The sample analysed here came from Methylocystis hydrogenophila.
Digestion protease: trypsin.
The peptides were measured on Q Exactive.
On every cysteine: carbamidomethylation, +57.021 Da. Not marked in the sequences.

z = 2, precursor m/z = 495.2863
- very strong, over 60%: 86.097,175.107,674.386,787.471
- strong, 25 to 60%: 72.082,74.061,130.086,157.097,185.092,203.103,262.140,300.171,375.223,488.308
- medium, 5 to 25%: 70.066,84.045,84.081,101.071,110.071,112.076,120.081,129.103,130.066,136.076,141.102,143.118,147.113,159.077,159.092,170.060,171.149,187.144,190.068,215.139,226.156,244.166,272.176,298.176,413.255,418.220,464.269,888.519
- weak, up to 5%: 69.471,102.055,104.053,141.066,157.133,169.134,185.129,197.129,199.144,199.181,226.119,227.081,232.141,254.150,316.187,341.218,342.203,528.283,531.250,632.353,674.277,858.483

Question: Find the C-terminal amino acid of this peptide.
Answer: Residue: lysine (K).

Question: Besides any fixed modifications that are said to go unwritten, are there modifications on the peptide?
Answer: No.

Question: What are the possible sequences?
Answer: TTLWLLDK (0.99)

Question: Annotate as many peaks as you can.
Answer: {"74.06": "a1", "84.08": "imm K-NH3", "86.10": "imm L/I", "129.10": "y1-H2O", "130.09": "y1-NH3", "147.11": "y1", "159.09": "imm W", "175.11": "a2", "185.09": "b2-H2O", "187.14": "int. TL-CO", "197.13": "int. TL-H2O", "203.10": "b2", "215.14": "int. TL", "262.14": "y2", "272.18": "int. LW-CO", "298.18": "b3-H2O", "300.17": "int. LW", "316.19": "b3", "342.20": "int. LLD", "375.22": "y3", "413.26": "int. LWL", "488.31": "y4", "528.28": "int. WLLD", "674.39": "y5", "787.47": "y6", "888.52": "y7"}

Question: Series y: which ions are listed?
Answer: y1, y2, y3, y4, y5, y6 and y7.